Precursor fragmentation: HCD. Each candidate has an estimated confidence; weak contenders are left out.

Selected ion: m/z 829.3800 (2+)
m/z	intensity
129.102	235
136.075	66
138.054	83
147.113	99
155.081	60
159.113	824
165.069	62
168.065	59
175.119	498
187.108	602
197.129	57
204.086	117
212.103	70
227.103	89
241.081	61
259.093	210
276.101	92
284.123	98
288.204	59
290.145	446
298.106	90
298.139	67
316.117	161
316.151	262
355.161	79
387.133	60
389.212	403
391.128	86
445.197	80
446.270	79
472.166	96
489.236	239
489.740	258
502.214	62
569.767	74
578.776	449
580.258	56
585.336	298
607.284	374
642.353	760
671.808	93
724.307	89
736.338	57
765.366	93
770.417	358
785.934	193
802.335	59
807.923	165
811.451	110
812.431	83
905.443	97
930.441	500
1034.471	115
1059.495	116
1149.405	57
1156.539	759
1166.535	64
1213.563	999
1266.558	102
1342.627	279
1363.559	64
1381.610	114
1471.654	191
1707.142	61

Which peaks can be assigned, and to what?
y11 (1213.563), a2 (159.113), y6 (642.353), y10 (1156.539), b2 (187.108), y8 (930.441), y1 (175.119), y10++ (578.776), y2 (290.145), y3 (389.212), y11++ (607.284), y7 (770.417), y5 (585.336), y12 (1342.627), b3 (316.151), internal EE (259.093), y13 (1471.654), internal EEG (316.117), y9 (1059.495), internal EGP (284.123), y12++ (671.808), internal EEG-H2O (298.106), internal PE (227.103), b4 (445.197), y10-H2O++ (569.767), b3-H2O (298.139), b5 (502.214), internal EE-H2O (241.081), internal PEC[Carbamidomethyl] (387.133), internal GP (155.081), internal PV (197.129), y13++ (736.338)

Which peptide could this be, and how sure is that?
SVEEGPEC[Carbamidomethyl]QGPVVDR
Estimated probability: 0.99

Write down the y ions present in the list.
y1, y2, y3, y5, y6, y7, y8, y9, y10, y11, y12 and y13.